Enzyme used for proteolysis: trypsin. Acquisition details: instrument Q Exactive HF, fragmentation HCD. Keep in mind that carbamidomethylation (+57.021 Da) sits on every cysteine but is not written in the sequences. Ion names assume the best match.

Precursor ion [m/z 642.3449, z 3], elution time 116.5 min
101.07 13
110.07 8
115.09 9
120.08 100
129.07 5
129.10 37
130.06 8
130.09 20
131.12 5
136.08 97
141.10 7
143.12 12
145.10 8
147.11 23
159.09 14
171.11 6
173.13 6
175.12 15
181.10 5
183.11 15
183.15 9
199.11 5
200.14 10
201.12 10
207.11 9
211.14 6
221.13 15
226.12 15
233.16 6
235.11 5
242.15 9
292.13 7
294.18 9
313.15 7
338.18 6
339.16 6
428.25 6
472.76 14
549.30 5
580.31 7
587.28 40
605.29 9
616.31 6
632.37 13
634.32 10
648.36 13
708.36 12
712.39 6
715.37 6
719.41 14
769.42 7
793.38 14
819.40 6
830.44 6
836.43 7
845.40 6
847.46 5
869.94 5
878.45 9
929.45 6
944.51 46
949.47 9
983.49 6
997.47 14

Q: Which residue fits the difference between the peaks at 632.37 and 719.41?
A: For a gap of 87.04, the match is serine (S), with residue mass 87.03.

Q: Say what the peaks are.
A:
  147.11 y1
  294.18 y2
  632.37 y5
  719.41 y6
  847.46 y7
  944.51 y8
  472.76 y8++
  242.15 b2
  634.32 b6
  129.10 y1-H2O
  130.09 y1-NH3
  830.44 y7-NH3
  616.31 b6-H2O
  183.15 internal LP-CO
  207.11 internal YA-CO
  211.14 internal LP
  226.12 internal PQ
  235.11 internal YA
  313.15 internal PQS
  101.07 immonium Q
  120.08 immonium F
  136.08 immonium Y

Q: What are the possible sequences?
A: IQSGTFYALPQSPQLFK [99%]

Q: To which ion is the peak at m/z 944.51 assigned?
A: At m/z 944.51: y8, corresponding to the last 8 residues (PQSPQLFK), charge 1+.

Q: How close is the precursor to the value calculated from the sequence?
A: The expected m/z is 642.3438, making the error +1.8 ppm.